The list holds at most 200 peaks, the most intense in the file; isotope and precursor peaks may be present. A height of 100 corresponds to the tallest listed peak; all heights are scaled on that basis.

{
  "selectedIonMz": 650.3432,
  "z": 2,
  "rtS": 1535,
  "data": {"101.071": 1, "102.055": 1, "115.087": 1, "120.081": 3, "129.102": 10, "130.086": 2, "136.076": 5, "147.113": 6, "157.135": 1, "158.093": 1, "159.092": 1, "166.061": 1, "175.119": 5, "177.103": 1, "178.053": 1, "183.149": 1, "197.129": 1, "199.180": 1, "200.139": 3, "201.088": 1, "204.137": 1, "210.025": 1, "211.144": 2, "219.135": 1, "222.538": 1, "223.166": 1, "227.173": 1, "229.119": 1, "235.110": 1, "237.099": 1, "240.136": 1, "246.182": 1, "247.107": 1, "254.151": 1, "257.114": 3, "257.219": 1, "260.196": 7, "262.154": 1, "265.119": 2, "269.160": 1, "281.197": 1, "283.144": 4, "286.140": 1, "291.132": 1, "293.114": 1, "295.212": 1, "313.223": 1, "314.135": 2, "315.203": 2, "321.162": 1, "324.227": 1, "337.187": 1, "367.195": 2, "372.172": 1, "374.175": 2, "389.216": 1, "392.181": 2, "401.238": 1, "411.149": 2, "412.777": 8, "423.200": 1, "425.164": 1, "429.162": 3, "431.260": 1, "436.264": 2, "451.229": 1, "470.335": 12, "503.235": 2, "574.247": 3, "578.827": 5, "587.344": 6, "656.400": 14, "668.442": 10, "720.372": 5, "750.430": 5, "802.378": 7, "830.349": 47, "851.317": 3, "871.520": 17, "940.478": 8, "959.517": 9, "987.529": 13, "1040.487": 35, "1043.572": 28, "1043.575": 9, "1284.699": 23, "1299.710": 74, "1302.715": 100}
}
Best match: (fo)-DLGDSKGEPLLK, probability 85%
Chemical formula: C56H94N14O21
Calculated monoisotopic mass: 1298.6718 Da
Precursor mass error: +0.0 ppm
Intensity explained: 36%
Residues whose order the peaks leave open: S5-K6, G7-E8, P9-L10
Explained peaks: y1 +K at 147.113, y2 +L at 260.196, y4 +PL at 470.335, y6 +GE at 656.400, y8 +SK at 871.520, y8++ at 436.264, y10 +GD at 1043.572, y11++ +L at 578.827, b2 +(fo)-DL at 257.114, b3 +G at 314.135, b4 +D at 429.162, b8 at 830.349, b10 +PL at 1040.487, y1-H2O at 129.102, y1-NH3 at 130.086, b4-H2O at 411.149, a2 at 229.119, a3 at 286.140, internal-PLL at 324.227, immonium E at 102.055

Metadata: The biological material was derived from Chlamydomonas reinhardtii. Cells disrupted with glass beads; membrane-enriched pellet solubilized in SDS/Laemmli, stacked in NuPAGE gel, in-gel trypsin digestion; nanoLC-MS/MS on a C18 column with 120-min gradient, Q Exactive HF, label-free. Sample details: material: cells, membrane-enriched pellet; treatment: UV-B; time: 16 h; medium: High Salt Medium. Peptides were generated by digestion with trypsin. The spectra were recorded on Q Exactive HF.